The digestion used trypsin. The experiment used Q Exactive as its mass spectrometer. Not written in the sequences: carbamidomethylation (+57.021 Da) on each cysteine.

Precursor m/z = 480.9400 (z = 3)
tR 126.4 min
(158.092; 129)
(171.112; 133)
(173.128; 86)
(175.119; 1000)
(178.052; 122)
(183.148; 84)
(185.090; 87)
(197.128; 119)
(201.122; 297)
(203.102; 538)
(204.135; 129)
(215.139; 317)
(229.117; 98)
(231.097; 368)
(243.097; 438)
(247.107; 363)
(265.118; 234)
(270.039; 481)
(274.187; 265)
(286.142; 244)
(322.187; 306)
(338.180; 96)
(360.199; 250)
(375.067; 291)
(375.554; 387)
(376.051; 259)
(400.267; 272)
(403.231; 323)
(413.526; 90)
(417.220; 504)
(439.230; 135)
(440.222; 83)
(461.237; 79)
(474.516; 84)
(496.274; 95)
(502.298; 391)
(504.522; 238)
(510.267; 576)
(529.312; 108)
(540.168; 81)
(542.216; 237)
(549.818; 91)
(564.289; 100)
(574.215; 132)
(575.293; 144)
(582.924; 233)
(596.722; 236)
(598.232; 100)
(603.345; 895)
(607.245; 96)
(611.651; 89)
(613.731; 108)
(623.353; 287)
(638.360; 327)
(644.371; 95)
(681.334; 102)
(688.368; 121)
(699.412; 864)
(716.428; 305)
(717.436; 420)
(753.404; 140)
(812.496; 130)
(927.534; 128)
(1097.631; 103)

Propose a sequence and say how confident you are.
TELGLDLGLEPKR
P(correct): 99%
Competing matches: none in contention

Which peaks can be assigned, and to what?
[(175.119, "y1"), (400.267, "y3"), (529.312, "y4"), (699.412, "y6"), (812.496, "y7"), (927.534, "y8"), (1097.631, "y10"), (231.097, "b2"), (158.092, "y1-NH3"), (496.274, "b5-H2O"), (203.102, "a2"), (286.142, "internal GLD")]